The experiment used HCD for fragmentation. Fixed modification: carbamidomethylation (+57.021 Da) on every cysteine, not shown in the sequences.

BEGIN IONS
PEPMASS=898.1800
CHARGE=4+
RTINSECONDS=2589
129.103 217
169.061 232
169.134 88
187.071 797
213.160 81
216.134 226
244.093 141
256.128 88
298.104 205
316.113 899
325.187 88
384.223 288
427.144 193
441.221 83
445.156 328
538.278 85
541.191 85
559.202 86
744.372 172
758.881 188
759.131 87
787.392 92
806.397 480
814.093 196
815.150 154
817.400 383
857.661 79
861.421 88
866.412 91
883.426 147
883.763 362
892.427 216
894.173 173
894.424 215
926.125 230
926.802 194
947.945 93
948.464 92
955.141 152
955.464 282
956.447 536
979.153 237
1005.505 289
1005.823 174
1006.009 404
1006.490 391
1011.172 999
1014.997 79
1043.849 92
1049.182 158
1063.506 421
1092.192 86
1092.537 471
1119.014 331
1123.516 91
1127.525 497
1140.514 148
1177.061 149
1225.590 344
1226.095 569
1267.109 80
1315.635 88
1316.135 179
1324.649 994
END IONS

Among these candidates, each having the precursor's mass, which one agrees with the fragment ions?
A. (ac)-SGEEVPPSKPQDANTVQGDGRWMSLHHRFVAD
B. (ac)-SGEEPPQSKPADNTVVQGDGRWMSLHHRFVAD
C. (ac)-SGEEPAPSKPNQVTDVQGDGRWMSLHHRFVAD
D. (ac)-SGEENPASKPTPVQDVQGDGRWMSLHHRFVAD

Answer: D, (ac)-SGEENPASKPTPVQDVQGDGRWMSLHHRFVAD.

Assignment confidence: very strong
Marked peaks: 744.372 [y6] | 441.221 [y7 2+] | 806.397 [y13 2+] | 892.427 [y15 2+] | 956.447 [y16 2+] | 1006.009 [y17 2+] | 1063.506 [y18 2+] | 1127.525 [y19 2+] | 1177.061 [y20 2+] | 1225.590 [y21 2+] | 817.400 [y21 3+] | 1324.649 [y23 2+] | 883.426 [y23 3+] | 926.125 [y24 3+] | 955.141 [y25 3+] | 1011.172 [y27 3+] | 1049.182 [y28 3+] | 1092.192 [y29 3+] | 187.071 [b2] | 316.113 [b3] | 445.156 [b4] | 559.202 [b5] | 1140.514 [b11] | 947.945 [y16-NH3 2+] | 1119.014 [y19-NH3 2+] | 1267.109 [y22-H2O 2+] | 1315.635 [y23-H2O 2+] | 1316.135 [y23-NH3 2+] | 169.061 [b2-H2O] | 298.104 [b3-H2O] | 427.144 [b4-H2O] | 541.191 [b5-H2O] | 216.134 [internal SK] | 244.093 [internal EN] | 256.128 [internal PAS] | 325.187 [internal PVQ] | 384.223 [internal PASK] | 883.763 [y23 3+ iso1] | 1226.095 [y21 2+ iso1]